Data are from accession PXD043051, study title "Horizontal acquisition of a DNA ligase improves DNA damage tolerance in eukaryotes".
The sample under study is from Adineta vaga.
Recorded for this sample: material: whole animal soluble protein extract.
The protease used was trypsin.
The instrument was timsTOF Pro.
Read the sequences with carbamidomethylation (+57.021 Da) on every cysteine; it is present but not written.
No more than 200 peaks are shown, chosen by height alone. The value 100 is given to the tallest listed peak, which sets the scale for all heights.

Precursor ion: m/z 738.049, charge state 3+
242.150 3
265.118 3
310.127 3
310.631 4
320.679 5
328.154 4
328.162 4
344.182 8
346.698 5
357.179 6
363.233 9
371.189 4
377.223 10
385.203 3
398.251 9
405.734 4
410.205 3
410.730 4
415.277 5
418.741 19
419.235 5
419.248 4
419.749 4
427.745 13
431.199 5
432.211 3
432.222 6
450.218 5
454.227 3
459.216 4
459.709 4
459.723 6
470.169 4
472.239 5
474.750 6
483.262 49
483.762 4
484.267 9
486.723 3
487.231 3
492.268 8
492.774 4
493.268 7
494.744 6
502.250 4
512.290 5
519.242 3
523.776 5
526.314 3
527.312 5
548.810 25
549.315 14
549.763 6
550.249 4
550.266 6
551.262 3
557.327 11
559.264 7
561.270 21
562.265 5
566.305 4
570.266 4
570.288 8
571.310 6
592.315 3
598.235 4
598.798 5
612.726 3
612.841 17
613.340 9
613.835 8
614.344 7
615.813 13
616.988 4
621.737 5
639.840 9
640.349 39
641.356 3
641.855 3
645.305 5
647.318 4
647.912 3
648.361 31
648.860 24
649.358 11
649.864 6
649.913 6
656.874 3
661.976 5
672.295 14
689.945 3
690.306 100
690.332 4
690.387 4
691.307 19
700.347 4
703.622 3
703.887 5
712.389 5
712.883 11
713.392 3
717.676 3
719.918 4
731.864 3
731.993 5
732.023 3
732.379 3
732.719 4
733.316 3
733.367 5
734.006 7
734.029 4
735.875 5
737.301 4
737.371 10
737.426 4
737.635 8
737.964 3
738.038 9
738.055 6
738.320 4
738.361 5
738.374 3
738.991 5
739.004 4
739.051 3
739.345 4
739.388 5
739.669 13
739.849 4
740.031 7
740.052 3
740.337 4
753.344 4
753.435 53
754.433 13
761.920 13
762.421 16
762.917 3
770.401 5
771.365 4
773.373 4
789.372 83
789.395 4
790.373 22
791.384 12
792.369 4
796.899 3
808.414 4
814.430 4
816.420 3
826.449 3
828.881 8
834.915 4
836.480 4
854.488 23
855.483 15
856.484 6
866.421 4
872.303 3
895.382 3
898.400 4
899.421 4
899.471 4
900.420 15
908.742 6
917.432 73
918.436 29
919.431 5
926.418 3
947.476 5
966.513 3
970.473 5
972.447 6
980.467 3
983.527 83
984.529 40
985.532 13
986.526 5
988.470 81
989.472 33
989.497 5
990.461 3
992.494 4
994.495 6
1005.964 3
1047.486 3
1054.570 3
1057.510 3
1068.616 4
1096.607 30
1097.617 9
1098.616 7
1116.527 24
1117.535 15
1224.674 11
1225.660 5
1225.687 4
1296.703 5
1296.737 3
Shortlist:
- R(+14.02)VQQNITELQAQVEEEQR (0.85)
Theoretical neutral mass: 2211.1244 Da
Bond coverage: 13 of 17
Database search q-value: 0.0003
Order not shown by the fragments: R1-Q3, E16-R18
Annotated peaks: int LQ (242.15) | b(5)²⁺ (320.68) | int QAQ (328.16) | int ITE (344.18) | int QVE (357.18) | b(6)²⁺ (377.22) | b(3) (398.25) | b(7)-H2O²⁺ (418.74) | b(7)-NH3²⁺ (419.24) | b(7)²⁺ (427.75) | y(3) (432.22) | y(7)-H2O²⁺ (450.22) | y(7)²⁺ (459.22) | int TELQ (472.24) | b(8)-H2O²⁺ (483.26) | b(8)-H2O²⁺ isotope (483.76) | b(8)²⁺ (492.27) | b(8)²⁺ isotope (492.77) | y(8)²⁺ (494.74) | b(4) (526.31) | b(9)²⁺ (548.81) | b(9)²⁺ isotope (549.32) | y(9)-H2O²⁺ (549.76) | y(9)-NH3²⁺ (550.25) | y(9)-H2O²⁺ isotope (550.27) | y(4) (561.27) | b(10)²⁺ (612.84) | b(10)²⁺ isotope (613.34) | b(11)-NH3²⁺ (639.84) | b(5) (640.35) | b(5) isotope (641.36) | b(11)²⁺ (648.36) | b(11)²⁺ isotope (648.86) | b(11)²⁺ 2nd isotope (649.36) | b(11)²⁺ 3rd isotope (649.86) | y(5)-H2O (672.30) | y(5) (690.31) | y(5) isotope (691.31) | b(12)-NH3²⁺ (703.89) | b(12)²⁺ (712.39) | precursor-NH3³⁺ (732.38) | precursor-NH3³⁺ isotope (732.72) | b(6) (753.44) | b(6) isotope (754.43) | b(13)²⁺ (761.92) | b(13)²⁺ isotope (762.42) | b(13)²⁺ 2nd isotope (762.92) | y(6)-H2O (771.37) | y(6) (789.37) | y(6) isotope (790.37) | b(14)²⁺ (826.45) | y(14)-H2O²⁺ (834.92) | b(7)-H2O (836.48) | b(7) (854.49) | y(7)-H2O (899.42) | y(7)-NH3 (900.42) | y(7) (917.43) | y(7) isotope (918.44) | b(8)-NH3 (966.51) | y(8)-H2O (970.47) | b(8) (983.53) | b(8) isotope (984.53) | b(8) 2nd isotope (985.53) | b(8) 3rd isotope (986.53) | y(8) (988.47) | y(8) isotope (989.47) | a(9) (1068.62) | b(9) (1096.61) | b(9) isotope (1097.62) | b(9) 2nd isotope (1098.62) | y(9) (1116.53) | y(9) isotope (1117.54) | b(10) (1224.67) | b(10) isotope (1225.69)